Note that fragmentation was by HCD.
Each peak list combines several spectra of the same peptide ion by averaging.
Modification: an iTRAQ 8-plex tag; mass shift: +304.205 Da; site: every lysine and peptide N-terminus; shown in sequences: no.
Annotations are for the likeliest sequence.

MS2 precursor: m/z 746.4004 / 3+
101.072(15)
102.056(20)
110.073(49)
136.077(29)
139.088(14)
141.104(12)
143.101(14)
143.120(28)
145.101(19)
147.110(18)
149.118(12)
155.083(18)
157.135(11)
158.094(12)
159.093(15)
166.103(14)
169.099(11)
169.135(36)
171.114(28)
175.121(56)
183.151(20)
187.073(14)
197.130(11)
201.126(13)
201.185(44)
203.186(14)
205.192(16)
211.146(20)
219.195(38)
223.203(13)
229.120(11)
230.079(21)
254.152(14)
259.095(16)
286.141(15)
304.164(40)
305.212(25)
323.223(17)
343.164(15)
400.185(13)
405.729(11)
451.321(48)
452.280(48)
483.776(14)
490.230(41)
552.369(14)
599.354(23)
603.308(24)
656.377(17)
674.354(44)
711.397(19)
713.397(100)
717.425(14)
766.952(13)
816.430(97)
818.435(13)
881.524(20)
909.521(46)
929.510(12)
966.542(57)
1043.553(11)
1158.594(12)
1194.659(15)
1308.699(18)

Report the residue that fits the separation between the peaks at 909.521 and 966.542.
The gap amounts to 57.021; the matching residue is glycine (G) at residue mass 57.021.

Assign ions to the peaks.
175.12 -> y1+, 304.16 -> y2+, 490.23 -> y4+, 603.31 -> y5+, 674.35 -> y6+, 816.43 -> y8+, 929.51 -> y9+, 1043.55 -> y10+, 1158.59 -> y11+, 452.28 -> b1+, 599.35 -> b2+, 656.38 -> b3+, 713.40 -> b4+, 909.52 -> b6+, 966.54 -> b7+, 1194.66 -> b9+, 1308.70 -> b10+, 158.09 -> y1-NH3+, 881.52 -> a6+, 143.12 -> internal GL-CO, 155.08 -> internal GP, 169.14 -> internal PV-CO, 171.11 -> internal GL, 187.07 -> internal GE, 197.13 -> internal PV, 201.13 -> internal LD-CO, 229.12 -> internal LD, 230.08 -> internal DN, 254.15 -> internal GPV, 259.10 -> internal EE, 286.14 -> internal GLD, 343.16 -> internal LDN, 400.19 -> internal GLDN, 102.06 -> imm E, 305.21 -> whole tag

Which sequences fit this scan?
FFGGPVGLDNLAAAIGEER (0.99)

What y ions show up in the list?
y1, y2, y4, y5, y6, y8, y9, y10 and y11.

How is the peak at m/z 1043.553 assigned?
The signal at m/z 1043.553 corresponds to y10+, namely the last 10 residues (NLAAAIGEER), charge 1+.